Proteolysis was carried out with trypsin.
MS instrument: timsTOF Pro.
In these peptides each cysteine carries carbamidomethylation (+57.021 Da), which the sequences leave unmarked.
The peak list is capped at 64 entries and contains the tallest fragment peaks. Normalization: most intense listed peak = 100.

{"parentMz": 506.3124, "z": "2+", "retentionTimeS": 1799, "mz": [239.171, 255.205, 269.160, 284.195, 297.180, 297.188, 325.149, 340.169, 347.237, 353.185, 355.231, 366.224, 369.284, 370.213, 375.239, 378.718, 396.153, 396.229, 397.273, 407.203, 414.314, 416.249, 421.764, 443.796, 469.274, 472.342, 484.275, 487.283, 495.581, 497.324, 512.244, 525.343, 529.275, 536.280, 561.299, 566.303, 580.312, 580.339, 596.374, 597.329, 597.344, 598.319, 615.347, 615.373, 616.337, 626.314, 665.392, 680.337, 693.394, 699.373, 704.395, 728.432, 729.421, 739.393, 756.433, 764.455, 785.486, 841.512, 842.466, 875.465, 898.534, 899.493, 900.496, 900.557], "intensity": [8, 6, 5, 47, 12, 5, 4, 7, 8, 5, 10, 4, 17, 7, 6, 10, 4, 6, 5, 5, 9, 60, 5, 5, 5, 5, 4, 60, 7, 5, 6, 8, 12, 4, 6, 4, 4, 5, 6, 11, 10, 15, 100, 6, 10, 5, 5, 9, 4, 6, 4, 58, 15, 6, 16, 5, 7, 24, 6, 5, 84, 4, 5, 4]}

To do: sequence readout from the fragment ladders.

Precursor neutral mass is 1010.610 Da (m/z 506.3124, charge state 2+).

From the C-terminus, the y series, with water plus one proton (19.018) as its origin:
y ion 416.249: +397.231 = an unread stretch
y ion 487.283: +71.034 = A
y ion 615.347: +128.064 = Q
y ion 728.432: +113.085 = L/I
y ion 841.512: +113.080 = L/I
y ion 898.534: +57.022 = G
Final y -> MH+: 113.08 = L/I

b ions in order from the N-terminus, measured from a proton (1.007):
b ion 284.195: +283.188 = an unread stretch
b ion 525.343: +241.148 = tentatively L/I + Q, order unknown
b ion 596.374: +71.031 = A
b ion 764.455: +168.081 = tentatively A + P, order unknown
Last b ion to whole peptide (MH+, less water): 229.15 = tentatively K + T, order unknown

Reading, N- to C-terminus: LGLLQA<168.081><229.15> (unresolved stretches are given as masses). L is written for L/I.

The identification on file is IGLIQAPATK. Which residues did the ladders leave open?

168.081 = PA (calculated 168.090)
229.15 = TK (calculated 229.143)
Whole peptide: calculated 1010.612 Da, measured 1010.610.

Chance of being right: 0.99
Matched peaks:
- 416.25: y4
- 487.28: y5 +A
- 615.35: y6 +Q
- 728.43: y7 +I
- 841.51: y8 +L
- 898.53: y9 +G
- 284.20: b3 +IGL
- 525.34: b5 +IQ
- 596.37: b6 +A
- 764.46: b8 +PA
- 469.27: y5-H2O
- 597.33: y6-H2O
- 598.32: y6-NH3
- 355.23: int. LIQ